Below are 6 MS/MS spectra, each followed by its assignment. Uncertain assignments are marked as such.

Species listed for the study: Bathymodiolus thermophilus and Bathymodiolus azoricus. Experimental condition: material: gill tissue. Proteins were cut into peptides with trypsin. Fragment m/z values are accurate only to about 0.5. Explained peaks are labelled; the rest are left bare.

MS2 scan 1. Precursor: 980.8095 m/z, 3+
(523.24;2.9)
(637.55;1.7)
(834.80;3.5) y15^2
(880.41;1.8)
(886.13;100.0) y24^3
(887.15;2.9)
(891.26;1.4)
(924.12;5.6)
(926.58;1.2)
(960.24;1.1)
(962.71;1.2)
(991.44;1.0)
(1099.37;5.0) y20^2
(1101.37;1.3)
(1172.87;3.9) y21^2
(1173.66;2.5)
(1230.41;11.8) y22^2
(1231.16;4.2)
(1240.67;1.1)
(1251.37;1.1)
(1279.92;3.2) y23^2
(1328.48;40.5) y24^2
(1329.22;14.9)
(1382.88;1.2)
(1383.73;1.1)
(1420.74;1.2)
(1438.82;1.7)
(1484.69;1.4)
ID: N[Deamidated]GIPVDFSEEALAQTEHLPTEVTAQDK (very low, 20%); else NGIPVDFSEEALAQ[Deamidated]TEHLPTEVTAQDK (very low, 15%)

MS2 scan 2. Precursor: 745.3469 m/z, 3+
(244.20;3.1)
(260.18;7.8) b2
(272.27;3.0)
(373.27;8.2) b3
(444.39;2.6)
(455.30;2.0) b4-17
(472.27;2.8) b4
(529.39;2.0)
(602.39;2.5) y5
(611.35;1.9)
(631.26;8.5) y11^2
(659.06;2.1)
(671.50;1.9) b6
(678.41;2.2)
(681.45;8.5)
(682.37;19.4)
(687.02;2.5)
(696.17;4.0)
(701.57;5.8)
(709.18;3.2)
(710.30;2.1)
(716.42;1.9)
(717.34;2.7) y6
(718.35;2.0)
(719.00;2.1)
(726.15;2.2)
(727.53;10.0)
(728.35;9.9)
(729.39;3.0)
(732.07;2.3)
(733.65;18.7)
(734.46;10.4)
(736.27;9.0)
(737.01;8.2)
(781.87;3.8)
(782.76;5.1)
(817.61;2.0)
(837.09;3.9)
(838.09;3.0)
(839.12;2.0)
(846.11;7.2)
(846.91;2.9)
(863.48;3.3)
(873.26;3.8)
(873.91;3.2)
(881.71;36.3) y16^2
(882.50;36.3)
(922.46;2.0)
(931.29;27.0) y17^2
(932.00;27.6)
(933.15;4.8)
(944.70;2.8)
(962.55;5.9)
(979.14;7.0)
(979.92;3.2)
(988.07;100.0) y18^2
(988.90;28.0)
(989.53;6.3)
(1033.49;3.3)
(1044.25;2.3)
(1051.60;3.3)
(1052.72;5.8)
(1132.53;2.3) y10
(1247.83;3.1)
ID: MQLVAQSSEQQATDN[Deamidated]DDKPK (moderate, 80%); else MQLVAQSSEQQ[Deamidated]ATDNDDKPK (very low, 10%)

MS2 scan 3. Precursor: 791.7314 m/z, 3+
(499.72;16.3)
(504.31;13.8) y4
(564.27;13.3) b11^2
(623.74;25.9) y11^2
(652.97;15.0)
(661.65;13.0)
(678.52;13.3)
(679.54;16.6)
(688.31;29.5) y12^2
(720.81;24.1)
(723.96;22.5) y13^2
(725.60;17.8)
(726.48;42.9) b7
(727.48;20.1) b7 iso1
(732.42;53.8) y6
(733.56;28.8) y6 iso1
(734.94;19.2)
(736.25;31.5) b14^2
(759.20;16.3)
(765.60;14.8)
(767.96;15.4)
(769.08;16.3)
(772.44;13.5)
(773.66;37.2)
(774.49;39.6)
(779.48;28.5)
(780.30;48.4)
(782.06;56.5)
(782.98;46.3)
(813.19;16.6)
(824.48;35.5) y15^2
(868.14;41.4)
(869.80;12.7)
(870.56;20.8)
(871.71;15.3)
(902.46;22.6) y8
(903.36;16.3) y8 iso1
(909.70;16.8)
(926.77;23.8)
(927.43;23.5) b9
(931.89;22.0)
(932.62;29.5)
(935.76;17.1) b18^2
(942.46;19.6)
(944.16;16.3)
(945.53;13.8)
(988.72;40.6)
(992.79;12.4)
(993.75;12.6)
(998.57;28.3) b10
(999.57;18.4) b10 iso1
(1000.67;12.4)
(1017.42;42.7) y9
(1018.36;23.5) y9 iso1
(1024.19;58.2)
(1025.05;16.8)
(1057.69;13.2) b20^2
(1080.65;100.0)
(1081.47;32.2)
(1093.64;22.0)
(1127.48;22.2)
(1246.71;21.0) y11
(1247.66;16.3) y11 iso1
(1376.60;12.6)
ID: KVLNSAISNAENN[Deamidated]DGLDIDELK (moderate, 65%); else KVLNSAISNAEN[Deamidated]NDGLDIDELK (very low, 30%)

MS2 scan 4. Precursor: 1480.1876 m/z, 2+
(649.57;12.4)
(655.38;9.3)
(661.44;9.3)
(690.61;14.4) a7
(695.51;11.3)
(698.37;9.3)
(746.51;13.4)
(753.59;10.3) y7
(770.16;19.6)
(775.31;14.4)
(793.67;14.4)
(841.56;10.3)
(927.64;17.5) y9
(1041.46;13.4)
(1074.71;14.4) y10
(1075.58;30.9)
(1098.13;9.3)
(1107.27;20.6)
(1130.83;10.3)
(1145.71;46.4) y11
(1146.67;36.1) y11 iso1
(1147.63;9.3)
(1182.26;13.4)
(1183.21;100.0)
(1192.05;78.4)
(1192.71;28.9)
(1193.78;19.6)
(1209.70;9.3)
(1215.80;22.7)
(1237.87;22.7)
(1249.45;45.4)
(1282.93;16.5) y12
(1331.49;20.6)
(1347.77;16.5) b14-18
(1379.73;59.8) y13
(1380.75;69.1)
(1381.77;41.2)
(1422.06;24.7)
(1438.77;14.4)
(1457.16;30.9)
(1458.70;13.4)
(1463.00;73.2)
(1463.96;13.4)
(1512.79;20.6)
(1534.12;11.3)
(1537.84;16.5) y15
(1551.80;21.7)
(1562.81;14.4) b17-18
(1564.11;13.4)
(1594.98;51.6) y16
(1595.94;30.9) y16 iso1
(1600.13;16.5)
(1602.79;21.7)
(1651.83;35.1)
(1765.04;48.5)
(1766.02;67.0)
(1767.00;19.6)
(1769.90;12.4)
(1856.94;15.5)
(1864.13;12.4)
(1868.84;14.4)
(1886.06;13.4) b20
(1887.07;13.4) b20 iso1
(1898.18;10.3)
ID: MTTVDGLFGAGDTVGGTPHAFSSGSFTEGR (high, 85%); else MMTVN[Deamidated]GLFGAGDAVGGTPHAFSSGSFTEGR (very low, 5%)

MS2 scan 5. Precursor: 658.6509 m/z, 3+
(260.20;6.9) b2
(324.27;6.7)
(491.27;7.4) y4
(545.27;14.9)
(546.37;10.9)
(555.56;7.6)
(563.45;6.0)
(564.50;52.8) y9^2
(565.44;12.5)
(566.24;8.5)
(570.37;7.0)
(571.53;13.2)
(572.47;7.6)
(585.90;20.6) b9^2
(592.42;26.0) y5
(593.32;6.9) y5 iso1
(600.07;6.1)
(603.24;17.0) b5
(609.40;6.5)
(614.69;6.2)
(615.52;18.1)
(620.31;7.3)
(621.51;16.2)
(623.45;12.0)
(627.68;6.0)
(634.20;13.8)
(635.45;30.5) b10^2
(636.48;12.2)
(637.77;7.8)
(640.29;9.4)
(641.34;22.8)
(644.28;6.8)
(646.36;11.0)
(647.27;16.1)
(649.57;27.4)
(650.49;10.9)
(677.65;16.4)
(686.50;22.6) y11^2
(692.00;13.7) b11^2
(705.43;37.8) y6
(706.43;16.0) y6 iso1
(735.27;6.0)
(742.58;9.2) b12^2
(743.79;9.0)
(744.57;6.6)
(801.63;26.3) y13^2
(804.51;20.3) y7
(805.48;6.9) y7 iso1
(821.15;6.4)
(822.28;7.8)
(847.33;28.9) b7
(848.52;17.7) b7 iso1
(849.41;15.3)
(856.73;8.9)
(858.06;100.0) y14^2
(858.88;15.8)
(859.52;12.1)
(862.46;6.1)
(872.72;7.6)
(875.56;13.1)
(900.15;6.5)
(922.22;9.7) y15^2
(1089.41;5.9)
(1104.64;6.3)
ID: MKLDDEN[Deamidated]WHVLTTSQR (very high, 98%)

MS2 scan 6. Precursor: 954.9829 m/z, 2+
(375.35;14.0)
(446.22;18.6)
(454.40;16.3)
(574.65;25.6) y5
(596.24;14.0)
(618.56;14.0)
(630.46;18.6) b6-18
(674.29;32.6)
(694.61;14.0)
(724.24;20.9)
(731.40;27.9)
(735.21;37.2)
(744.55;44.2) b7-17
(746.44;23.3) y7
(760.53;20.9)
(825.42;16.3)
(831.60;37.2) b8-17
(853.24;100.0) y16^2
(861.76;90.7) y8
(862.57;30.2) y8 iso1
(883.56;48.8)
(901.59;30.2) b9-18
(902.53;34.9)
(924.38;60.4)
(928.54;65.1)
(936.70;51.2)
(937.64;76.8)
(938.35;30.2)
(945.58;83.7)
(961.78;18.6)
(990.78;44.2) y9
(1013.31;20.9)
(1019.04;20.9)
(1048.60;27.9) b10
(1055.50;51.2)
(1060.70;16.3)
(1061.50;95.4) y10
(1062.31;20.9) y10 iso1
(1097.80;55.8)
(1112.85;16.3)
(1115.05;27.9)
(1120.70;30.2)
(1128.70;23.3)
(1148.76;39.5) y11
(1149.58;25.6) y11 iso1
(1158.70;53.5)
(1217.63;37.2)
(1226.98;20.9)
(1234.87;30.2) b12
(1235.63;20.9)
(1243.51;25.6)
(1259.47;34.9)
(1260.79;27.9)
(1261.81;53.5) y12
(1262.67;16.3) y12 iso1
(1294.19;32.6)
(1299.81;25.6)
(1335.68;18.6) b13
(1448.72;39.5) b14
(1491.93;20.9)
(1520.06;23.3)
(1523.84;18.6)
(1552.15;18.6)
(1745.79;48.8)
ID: GFTLDNLSAEN[Deamidated]ATLSNLK (very high, 98%)